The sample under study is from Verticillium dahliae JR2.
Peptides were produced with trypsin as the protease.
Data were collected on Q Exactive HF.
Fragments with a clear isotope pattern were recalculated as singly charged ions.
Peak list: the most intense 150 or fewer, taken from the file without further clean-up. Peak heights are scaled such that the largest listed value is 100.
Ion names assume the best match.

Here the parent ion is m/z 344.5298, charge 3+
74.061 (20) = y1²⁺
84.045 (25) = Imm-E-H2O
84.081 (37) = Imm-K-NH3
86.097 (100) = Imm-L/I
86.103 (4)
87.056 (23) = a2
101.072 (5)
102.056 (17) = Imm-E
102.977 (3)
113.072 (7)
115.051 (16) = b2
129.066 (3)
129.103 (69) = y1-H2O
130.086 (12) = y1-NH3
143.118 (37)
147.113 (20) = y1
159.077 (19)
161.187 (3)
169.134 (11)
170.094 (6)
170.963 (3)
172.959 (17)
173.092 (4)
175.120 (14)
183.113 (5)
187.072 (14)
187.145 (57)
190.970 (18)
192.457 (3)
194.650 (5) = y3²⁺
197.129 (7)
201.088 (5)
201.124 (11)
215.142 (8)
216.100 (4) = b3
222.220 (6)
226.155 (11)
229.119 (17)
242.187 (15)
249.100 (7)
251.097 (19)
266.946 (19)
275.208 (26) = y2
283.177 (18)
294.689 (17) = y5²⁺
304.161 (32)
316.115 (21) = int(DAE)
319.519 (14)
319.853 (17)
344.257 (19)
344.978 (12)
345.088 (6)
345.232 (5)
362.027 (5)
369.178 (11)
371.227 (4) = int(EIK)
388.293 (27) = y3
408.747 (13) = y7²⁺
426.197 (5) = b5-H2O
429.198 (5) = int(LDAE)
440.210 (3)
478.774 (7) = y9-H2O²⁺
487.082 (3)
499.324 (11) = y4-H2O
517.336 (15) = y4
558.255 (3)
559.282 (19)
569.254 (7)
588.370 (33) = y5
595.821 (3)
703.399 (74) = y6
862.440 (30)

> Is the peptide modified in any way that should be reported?
No, there is none to report.

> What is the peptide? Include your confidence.
GGTLDAEIKK - confident

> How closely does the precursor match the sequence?
Error in ppm: +1.6 (calculated m/z 344.5292).